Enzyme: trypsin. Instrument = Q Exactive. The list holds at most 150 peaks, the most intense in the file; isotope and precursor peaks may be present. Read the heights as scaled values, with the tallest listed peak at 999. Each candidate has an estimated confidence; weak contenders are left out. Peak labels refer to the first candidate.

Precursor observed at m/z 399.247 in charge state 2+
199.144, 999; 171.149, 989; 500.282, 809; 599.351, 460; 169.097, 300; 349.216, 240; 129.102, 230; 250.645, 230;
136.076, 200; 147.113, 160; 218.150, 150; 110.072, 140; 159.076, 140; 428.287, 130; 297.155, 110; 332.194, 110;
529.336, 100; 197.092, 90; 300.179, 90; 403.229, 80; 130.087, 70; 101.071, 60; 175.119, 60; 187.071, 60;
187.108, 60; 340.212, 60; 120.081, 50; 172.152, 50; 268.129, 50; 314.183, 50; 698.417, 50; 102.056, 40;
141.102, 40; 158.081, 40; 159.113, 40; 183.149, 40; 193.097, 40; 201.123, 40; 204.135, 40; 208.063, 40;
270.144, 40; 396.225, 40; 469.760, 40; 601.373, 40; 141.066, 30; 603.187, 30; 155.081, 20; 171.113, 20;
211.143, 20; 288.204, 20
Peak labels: 175.12 (y1 +R), 500.28 (y4 +IDP), 250.65 (y4^2), 599.35 (y5 +V), 300.18 (y5^2), 698.42 (y6 +V), 199.14 (b2 +VV), 171.15 (a2), 172.15 (a2 13C)
Proposed peptide: VVVIDPR
Estimated probability: 0.75
Observed mass: 796.479 Da